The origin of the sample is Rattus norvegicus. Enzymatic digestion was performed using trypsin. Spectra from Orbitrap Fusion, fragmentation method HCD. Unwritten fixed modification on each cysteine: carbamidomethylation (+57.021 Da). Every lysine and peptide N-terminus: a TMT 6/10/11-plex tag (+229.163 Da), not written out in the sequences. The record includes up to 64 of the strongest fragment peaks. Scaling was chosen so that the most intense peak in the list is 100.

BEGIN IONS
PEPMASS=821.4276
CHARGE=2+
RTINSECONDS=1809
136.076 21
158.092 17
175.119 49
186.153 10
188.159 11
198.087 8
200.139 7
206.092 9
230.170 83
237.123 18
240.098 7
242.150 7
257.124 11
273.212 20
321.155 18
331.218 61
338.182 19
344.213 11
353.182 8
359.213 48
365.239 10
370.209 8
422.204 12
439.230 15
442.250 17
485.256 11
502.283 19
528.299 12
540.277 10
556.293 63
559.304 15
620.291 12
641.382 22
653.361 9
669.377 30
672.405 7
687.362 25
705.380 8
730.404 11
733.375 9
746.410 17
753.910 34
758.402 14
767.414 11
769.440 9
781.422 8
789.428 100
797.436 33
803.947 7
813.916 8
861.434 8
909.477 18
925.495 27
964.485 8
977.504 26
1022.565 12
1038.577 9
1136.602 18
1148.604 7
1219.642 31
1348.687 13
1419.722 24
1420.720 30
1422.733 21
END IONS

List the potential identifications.
* EM(+15.99)NIQQLTTYR - 0.99

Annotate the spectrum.
175.119 y1 +R; 338.182 y2 +Y; 439.230 y3 +T; 540.277 y4 +T; 653.361 y5 +L; 781.422 y6 +Q; 909.477 y7 +Q; 1022.565 y8 +I; 1136.602 y9 +N; 359.213 b1 +E; 620.291 b3 +M(+15.99)N; 733.375 b4 +I; 861.434 b5 +Q; 158.092 y1-NH3; 321.155 y2-NH3; 422.204 y3-NH3; 1219.642 y10-CH4SO; 442.250 b2-CH4SO; 556.293 b3-CH4SO; 669.377 b4-CH4SO; 797.436 b5-CH4SO; 925.495 b6-CH4SO; 1038.577 b7-CH4SO; 331.218 a1; 705.380 a4; 789.428 precursor-CH4SO^2; 370.209 int(IQQ); 136.076 imm. Y; 230.170 cleaved tag

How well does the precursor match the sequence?
+0.7 ppm, based on a calculated m/z of 821.4270.

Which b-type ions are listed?
b1, b3, b4 and b5.

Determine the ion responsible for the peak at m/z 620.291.
The ion observed at m/z 620.291 is b3. It represents the first 3 residues (EMN), charge 1+.